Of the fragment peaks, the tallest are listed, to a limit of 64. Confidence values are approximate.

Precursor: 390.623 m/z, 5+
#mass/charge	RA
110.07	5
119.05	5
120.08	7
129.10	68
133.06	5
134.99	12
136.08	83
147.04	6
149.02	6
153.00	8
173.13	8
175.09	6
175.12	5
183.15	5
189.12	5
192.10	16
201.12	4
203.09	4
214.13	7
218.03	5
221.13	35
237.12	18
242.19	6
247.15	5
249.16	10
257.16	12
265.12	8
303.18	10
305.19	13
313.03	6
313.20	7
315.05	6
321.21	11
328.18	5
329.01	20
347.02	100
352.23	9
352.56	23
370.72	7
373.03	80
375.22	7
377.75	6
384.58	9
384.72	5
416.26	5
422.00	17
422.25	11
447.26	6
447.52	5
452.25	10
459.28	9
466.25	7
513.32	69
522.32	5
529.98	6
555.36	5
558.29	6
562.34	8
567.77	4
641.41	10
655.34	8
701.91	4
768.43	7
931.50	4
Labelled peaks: y1 +R at 175.12, y2 +Q at 303.18, y3 +I at 416.26, y4 +P at 513.32, y4^2+ at 257.16, y5 +K at 641.41, y5^2+ at 321.21, y6^2+ +L at 377.75, y7^2+ +Y at 459.28, y11^2+ at 701.91, y13^3+ +GK at 529.98, y14^3+ +P at 562.34, b2 +YT at 265.12, a2 at 237.12, Imm-Y at 136.08
Interpretation: YTPGKKEDLYLKPIQR
Assignment confidence: 0.99
Modified residues: none | Molecular formula: C90H145N23O25 | Monoisotopic mass: 1948.0782 Da | Share of listed intensity explained: 30% | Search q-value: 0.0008 | Protein: Elongation factor 2 (EEF2, P13639) | Observed mass: 1948.079 Da | Order not fixed by the main ion series: Y1-T2, G4-K5, K6-L9

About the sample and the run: The study covers Escherichia coli and Homo sapiens. A protease was not used on the sample before the peptides were measured. Instrument = Orbitrap Exploris 480; fragmentation = HCD.